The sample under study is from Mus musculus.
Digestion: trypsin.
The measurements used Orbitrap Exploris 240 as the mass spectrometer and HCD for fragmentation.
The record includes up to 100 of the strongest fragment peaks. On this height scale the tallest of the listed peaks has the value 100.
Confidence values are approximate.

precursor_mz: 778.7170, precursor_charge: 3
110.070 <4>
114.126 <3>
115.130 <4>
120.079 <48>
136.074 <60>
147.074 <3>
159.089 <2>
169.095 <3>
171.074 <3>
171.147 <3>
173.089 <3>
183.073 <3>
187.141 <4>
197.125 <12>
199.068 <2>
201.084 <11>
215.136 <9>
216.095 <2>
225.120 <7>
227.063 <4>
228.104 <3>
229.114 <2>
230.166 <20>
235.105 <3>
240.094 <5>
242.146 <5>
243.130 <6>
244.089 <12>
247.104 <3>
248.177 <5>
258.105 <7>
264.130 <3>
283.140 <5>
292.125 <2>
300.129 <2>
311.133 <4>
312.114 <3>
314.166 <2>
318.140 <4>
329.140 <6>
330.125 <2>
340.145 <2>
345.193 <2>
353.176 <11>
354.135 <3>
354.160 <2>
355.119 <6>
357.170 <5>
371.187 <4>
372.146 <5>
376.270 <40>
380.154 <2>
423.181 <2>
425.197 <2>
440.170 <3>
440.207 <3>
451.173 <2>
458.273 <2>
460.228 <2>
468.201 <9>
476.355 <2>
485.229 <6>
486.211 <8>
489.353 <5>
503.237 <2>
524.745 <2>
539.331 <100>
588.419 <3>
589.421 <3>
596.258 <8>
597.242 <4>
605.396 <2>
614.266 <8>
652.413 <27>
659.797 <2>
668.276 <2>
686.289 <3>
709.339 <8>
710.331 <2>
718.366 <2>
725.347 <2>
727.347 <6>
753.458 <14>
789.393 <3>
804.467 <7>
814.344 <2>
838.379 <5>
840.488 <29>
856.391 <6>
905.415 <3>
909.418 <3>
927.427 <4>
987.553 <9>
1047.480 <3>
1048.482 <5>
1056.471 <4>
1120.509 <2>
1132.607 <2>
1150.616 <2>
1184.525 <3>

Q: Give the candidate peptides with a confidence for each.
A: ELQDQLEAEQYFSTLYK(+229.16) - 99%

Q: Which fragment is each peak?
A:
| m/z | ion |
|---|---|
| 120.079 | Imm-F |
| 136.074 | Imm-Y |
| 173.089 | int. EA-CO |
| 183.073 | int. EA-H2O |
| 201.084 | int. EA |
| 215.136 | a2 |
| 216.095 | int. QD-CO |
| 225.120 | b2-H2O |
| 230.166 | tag ion |
| 235.105 | int. FS |
| 240.094 | int. EQ-H2O |
| 242.146 | int. LQ |
| 243.130 | b2 |
| 244.089 | int. QD |
| 258.105 | int. EQ |
| 264.130 | int. QY-CO |
| 283.140 | int. YF-CO |
| 292.125 | int. QY |
| 311.133 | int. YF |
| 312.114 | int. EAE-H2O |
| 314.166 | int. LEA |
| 329.140 | int. AEQ |
| 330.125 | int. EAE |
| 353.176 | b3-H2O |
| 354.160 | b3-NH3 |
| 357.170 | int. LQD |
| 371.187 | b3 |
| 372.146 | int. QDQ |
| 376.270 | y1 |
| 468.201 | b4-H2O |
| 485.229 | int. LQDQ |
| 486.211 | b4 |
| 539.331 | y2 |
| 596.258 | b5-H2O |
| 597.242 | b5-NH3 |
| 614.266 | b5 |
| 652.413 | y3 |
| 709.339 | b6-H2O |
| 710.331 | b6-NH3 |
| 727.347 | b6 |
| 753.458 | y4 |
| 838.379 | b7-H2O |
| 840.488 | y5 |
| 856.391 | b7 |
| 909.418 | b8-H2O |
| 927.427 | b8 |
| 987.553 | y6 |
| 1056.471 | b9 |
| 1132.607 | y7-H2O |
| 1150.616 | y7 |
| 1184.525 | b10 |

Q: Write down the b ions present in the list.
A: b2, b3, b4, b5, b6, b7, b8, b9 and b10.

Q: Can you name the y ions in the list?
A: y1, y2, y3, y4, y5, y6 and y7.

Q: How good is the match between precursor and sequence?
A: Error -14.5 ppm vs. calculated m/z 778.7283.